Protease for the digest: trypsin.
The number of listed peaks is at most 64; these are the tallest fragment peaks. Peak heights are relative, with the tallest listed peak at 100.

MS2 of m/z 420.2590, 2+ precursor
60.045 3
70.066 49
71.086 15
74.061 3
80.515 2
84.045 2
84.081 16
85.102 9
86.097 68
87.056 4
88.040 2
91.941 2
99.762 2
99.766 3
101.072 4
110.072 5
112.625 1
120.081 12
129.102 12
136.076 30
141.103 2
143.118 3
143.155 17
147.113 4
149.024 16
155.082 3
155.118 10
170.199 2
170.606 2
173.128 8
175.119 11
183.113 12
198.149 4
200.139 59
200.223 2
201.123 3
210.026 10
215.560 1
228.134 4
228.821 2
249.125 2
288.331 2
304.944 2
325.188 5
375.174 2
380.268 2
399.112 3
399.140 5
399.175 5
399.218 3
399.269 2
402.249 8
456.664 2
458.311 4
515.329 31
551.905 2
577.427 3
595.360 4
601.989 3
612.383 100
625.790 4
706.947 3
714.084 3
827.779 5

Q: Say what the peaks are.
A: y1 +R 175.119; y4 +GLL 458.311; y5 +G 515.329; y6 +P 612.383; b2 +NL 228.134; b3 +P 325.188; y6-NH3 595.360; a1 87.056; a2 200.139; PG internal 155.082; imm(P) 70.066; imm(L/I) 86.097

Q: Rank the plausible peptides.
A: NLPGGLLR
Estimated probability: 0.90
Also possible: none found

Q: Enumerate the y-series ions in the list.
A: y1, y4, y5 and y6.

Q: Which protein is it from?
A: glutamate synthase (NADH) (A0A3Q0KL96), residues 1800 to 1807 (not unique: other genes encoding it, 1).

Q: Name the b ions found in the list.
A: b2 and b3.